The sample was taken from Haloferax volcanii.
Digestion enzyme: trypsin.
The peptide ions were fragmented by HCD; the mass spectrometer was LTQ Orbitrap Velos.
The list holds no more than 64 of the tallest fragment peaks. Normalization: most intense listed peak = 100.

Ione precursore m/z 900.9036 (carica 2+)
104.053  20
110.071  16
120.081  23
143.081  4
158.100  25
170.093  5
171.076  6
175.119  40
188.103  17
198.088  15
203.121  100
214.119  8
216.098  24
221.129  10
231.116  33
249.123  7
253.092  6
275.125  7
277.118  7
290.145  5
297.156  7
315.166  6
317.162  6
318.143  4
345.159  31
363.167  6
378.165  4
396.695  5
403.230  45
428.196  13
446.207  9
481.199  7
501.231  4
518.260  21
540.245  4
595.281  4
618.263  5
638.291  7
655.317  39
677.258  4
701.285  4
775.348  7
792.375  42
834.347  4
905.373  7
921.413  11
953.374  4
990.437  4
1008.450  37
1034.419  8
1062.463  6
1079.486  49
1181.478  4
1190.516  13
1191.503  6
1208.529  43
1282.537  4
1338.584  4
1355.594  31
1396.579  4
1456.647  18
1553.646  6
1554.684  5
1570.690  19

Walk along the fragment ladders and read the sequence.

At charge 2+, a precursor m/z of 900.9036 gives a neutral mass of 1799.793 Da.

Stepping through the y ions from the C-terminus, beginning from water plus a proton (19.018):
y1 175.119: +156.101 = R
y2 290.145: +115.026 = D
y3 403.230: +113.085 = L/I
y4 518.260: +115.030 = D
y5 655.317: +137.057 = H
y6 792.375: +137.058 = H
y7 921.413: +129.038 = E
y8 1008.450: +87.037 = S
y9 1079.486: +71.036 = A
y10 1208.529: +129.043 = E
y11 1355.594: +147.065 = F
y12 1456.647: +101.053 = T
y13 1570.690: +114.043 = N
Gap between the last y ion and the whole peptide (MH+): 230.11 = possibly E + T, or M + V (order not shown)

The b-ion series, read from the N-terminus, with a start of 1.007 (one proton):
b2 231.116: +230.109 = possibly E + T, or M + V (order not shown)
b3 345.159: +114.043 = N
b4 446.207: +101.048 = T

Combined: [230.109]NTFEASEHHDLDR. These steps give only the mass of each gap. L stands for leucine or isoleucine, which have the same mass.

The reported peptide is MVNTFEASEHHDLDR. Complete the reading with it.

MV accounts for the 230.109 gap (calc. 230.109).
Whole peptide: calculated 1799.790 Da, measured 1799.793.

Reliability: 0.99
Marked peaks: y1 (175.119), y2 (290.145), y3 (403.230), y4 (518.260), y5 (655.317), y6 (792.375), y7 (921.413), y8 (1008.450), y9 (1079.486), y9²⁺ (540.245), y10 (1208.529), y11 (1355.594), y12 (1456.647), y13 (1570.690), b2 (231.116), b3 (345.159), b4 (446.207), y4-NH3 (501.231), y5-NH3 (638.291), y8-H2O (990.437), y9-NH3 (1062.463), y10-H2O (1190.516), y10-NH3 (1191.503), b4-H2O (428.196), b7-H2O (775.348), a2 (203.121), a3 (317.162), int NT-CO (188.103), int NT-H2O (198.088), int VN (214.119), int NT (216.098), int TF-CO (221.129), int TF (249.123), int HD (253.092), int HH (275.125), int FE (277.118), int VNT-H2O (297.156), int VNT (315.166), int NTF (363.167), int TFE (378.165), imm(M) (104.053), imm(H) (110.071), imm(F) (120.081)